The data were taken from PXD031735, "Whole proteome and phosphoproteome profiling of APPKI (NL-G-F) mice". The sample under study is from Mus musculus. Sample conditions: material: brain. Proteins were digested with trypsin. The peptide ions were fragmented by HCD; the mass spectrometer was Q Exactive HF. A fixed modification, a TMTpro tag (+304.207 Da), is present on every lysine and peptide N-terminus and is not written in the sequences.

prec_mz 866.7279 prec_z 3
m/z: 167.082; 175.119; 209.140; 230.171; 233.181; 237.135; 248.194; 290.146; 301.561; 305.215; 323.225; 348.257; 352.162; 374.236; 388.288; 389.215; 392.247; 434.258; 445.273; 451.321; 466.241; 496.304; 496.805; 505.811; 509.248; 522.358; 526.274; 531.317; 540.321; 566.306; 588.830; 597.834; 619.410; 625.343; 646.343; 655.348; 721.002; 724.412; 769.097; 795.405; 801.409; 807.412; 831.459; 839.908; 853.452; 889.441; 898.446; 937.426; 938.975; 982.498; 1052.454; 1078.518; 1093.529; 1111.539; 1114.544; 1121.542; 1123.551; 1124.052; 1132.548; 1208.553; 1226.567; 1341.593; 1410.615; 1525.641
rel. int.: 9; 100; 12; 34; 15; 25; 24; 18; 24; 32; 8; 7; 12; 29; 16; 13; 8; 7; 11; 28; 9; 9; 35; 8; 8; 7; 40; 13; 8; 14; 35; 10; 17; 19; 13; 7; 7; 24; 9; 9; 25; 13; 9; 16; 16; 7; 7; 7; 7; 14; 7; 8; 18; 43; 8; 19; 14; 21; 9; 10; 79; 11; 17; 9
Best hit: S[+79.9663]AKDS[+79.9663]DDEEEVVHVDR (99%)
Mods: phosphorylation on S1 and phosphorylation on S5
Monoisotopic mass: 2597.1545 Da
Error: +2.8 ppm
Explained intensity: 50%
Bonds covered: 11 of 15
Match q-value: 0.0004
Protein's organism: Mus musculus
Precursor neutral mass: 2597.162 Da
Stretches of unproven order: S1-S5
Explained peaks: 175.119 -> y1, 209.140 -> VH-CO internal, 237.135 -> VH internal, 290.146 -> y2, 305.215 -> whole tag, 352.162 -> HVD internal, 389.215 -> y3, 445.273 -> b2-H3PO4, 496.805 -> b4-H3PO4++, 509.248 -> y4-NH3, 526.274 -> y4, 625.343 -> y5, 724.412 -> y6, 853.452 -> y7, 982.498 -> y8, 1093.529 -> y9-H2O, 1111.539 -> y9, 1208.553 -> y10-H2O, 1226.567 -> y10, 1341.593 -> y11, 1410.615 -> y12-H3PO4, 1525.641 -> y13-H3PO4